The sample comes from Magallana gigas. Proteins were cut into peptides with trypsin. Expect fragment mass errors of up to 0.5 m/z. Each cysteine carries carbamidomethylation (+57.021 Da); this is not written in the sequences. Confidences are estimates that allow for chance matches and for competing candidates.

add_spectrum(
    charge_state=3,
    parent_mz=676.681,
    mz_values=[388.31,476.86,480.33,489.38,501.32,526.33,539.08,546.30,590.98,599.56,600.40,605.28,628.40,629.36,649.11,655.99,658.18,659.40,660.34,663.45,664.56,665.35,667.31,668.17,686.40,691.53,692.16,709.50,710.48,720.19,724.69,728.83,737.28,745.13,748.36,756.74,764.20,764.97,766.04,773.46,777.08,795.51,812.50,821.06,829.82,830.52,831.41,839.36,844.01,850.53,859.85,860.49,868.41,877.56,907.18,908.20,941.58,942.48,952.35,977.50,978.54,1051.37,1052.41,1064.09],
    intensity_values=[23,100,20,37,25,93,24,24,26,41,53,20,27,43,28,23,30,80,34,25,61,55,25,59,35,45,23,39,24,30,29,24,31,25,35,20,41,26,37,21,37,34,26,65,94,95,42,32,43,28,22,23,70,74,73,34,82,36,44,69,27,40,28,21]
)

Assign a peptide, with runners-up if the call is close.
HNWSAENIVFGSGGALLQK [99%]

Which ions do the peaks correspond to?
388.31 (y3 +LQK) | 501.32 (y4 +L) | 629.36 (y6 +GA) | 686.40 (y7 +G) | 773.46 (y8 +S) | 830.52 (y9 +G) | 977.50 (y10 +F) | 489.38 (y10²⁺) | 539.08 (y11²⁺ +V) | 839.36 (b7) | 952.35 (b8 +I) | 476.86 (b8²⁺) | 1051.37 (b9 +V) | 526.33 (b9²⁺) | 628.40 (b11²⁺ +FG) | 728.83 (b14²⁺ +SGG) | 764.20 (b15²⁺ +A) | 821.06 (b16²⁺ +L) | 877.56 (b17²⁺ +L) | 941.58 (b18²⁺ +Q) | 480.33 (y10-H2O²⁺) | 590.98 (b10-H2O²⁺) | 831.41 (y9 13C) | 978.54 (y10 13C) | 1052.41 (b9 13C)

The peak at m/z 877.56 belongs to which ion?
m/z 877.56, ion b17²⁺, the first 17 residues (HNWSAENIVFGSGGALL), charge 2+.

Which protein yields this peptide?
Nicotinamide phosphoribosyltransferase (CGI_10023358, K1PPJ6), residues 355 to 373.